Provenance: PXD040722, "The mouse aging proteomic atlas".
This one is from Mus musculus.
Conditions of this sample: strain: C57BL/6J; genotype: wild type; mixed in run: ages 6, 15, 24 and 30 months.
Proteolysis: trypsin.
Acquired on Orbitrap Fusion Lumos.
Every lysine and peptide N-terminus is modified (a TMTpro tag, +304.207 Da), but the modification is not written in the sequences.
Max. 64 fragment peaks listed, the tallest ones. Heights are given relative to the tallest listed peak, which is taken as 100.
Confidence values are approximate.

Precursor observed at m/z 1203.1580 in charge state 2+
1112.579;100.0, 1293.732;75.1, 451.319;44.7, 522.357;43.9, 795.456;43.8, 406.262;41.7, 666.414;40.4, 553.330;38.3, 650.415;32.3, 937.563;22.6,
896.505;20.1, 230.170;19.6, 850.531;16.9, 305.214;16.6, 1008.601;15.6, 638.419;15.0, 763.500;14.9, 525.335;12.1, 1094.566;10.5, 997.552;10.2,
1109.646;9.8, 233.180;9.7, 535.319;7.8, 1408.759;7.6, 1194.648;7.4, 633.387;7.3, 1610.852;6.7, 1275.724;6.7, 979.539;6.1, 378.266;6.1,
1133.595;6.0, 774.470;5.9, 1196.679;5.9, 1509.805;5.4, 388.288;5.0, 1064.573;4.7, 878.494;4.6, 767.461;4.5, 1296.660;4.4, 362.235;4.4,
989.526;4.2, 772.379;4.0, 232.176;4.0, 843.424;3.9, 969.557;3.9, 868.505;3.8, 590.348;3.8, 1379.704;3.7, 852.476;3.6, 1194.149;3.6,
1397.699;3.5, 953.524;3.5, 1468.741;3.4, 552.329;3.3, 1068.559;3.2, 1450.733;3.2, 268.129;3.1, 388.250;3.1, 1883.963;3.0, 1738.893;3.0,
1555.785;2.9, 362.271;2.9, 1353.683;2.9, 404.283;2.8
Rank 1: TFIETTDPSTASSLQAK
Estimated confidence: 0.99
Mods: only the fixed ones
Molecular formula: C93[13C]14H175N21[15N]4O36
Theoretical neutral mass: 2404.2983 Da
Bond coverage: 16 of 16
From protein: Dystonin (Dst, Q91ZU6)
Species: Mus musculus
Measured neutral mass: 2404.301 Da
Fragment matches:
305.214: cleaved tag
378.266: a1
406.262: b1
451.319: y1
522.357: y2
525.335: a2
535.319: b2-H2O
553.330: b2
633.387: y3-NH3
638.419: a3
650.415: y3
666.414: b3
763.500: y4
767.461: a4
795.456: b4
850.531: y5
868.505: a5
878.494: b5-H2O
896.505: b5
937.563: y6
969.557: a6
979.539: b6-H2O
997.552: b6
1008.601: y7
1094.566: b7-H2O
1109.646: y8
1112.579: b7
1194.149: parent-H2O++
1194.648: parent-NH3++
1196.679: y9
1275.724: y10-H2O
1293.732: y10
1296.660: b9
1379.704: b10-H2O
1397.699: b10
1408.759: y11
1450.733: b11-H2O
1468.741: b11
1509.805: y12
1555.785: b12
1610.852: y13
1883.963: b15